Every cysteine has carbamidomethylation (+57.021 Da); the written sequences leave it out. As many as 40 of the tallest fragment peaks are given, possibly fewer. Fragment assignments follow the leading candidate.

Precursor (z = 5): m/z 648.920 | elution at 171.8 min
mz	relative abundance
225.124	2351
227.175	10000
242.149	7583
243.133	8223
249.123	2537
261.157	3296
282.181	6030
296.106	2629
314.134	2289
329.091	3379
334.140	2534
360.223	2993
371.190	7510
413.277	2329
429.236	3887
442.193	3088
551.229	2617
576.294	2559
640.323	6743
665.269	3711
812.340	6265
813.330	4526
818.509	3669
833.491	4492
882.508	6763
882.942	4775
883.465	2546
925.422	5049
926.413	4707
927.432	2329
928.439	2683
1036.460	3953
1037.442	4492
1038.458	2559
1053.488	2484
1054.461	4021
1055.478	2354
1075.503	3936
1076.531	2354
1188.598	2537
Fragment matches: 640.323 y5; 928.439 y7; 1075.503 y8; 1188.598 y9; 882.942 y14^2; 227.175 b2
Assignment: ILLSVEPTDQGCYPLN(deam)NHLFCKPCHVK (unlikely, 30%); ILLSVEPTDQGCYPLNN(deam)HLFCKPCHVK (unlikely, 25%)
The fragments leave the site open.
Observed mass: 3239.564 Da

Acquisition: This sample is of Homo sapiens origin. Sample details: material: eutopic endometrial stromal cells; clinical group: control (no endometriosis); method: SILAC spike-in standard, Q Exactive LC-MS/MS. Digestion: trypsin. Acquired with HCD fragmentation.